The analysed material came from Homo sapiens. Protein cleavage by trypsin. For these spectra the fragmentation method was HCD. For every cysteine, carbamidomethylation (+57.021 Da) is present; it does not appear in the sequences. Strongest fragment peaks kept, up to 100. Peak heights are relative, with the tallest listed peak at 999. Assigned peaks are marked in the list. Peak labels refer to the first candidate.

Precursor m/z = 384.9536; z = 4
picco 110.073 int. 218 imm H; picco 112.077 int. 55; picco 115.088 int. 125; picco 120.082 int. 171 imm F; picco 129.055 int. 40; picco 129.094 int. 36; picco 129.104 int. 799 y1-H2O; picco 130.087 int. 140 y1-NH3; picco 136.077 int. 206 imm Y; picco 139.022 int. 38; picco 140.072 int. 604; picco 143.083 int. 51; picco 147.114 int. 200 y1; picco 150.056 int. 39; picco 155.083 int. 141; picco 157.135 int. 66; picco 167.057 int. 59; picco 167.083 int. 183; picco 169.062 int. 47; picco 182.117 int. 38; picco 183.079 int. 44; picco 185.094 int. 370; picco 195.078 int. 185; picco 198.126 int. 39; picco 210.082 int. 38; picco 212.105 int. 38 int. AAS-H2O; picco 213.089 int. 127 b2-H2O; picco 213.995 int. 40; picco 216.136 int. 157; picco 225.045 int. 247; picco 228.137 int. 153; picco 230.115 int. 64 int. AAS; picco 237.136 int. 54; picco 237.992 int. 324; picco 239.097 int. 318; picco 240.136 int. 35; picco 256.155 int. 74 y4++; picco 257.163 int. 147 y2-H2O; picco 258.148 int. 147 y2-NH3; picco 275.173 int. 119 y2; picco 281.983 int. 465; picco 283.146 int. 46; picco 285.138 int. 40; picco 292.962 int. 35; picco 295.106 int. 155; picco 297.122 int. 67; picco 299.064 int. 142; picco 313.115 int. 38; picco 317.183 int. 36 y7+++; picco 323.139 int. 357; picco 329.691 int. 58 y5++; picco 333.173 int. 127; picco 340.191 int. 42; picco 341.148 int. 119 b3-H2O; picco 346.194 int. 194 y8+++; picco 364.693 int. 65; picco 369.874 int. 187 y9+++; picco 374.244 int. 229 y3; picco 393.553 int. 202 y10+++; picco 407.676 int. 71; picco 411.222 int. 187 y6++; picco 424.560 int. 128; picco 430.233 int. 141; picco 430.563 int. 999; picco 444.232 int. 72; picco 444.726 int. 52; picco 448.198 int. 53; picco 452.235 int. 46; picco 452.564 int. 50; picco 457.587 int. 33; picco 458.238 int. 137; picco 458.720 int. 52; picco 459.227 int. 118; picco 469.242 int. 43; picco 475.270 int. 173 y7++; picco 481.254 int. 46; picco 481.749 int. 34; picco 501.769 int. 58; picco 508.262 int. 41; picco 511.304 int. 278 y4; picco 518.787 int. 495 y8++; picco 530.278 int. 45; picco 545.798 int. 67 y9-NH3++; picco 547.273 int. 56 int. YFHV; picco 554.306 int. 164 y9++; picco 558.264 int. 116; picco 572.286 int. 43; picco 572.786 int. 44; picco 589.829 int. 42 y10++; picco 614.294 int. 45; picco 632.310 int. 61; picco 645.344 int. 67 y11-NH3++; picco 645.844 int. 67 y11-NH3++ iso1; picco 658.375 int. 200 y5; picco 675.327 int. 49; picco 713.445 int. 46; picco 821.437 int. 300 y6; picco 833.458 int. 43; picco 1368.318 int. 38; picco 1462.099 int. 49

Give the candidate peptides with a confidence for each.
#1 ETQAASKYFHVQK - 0.99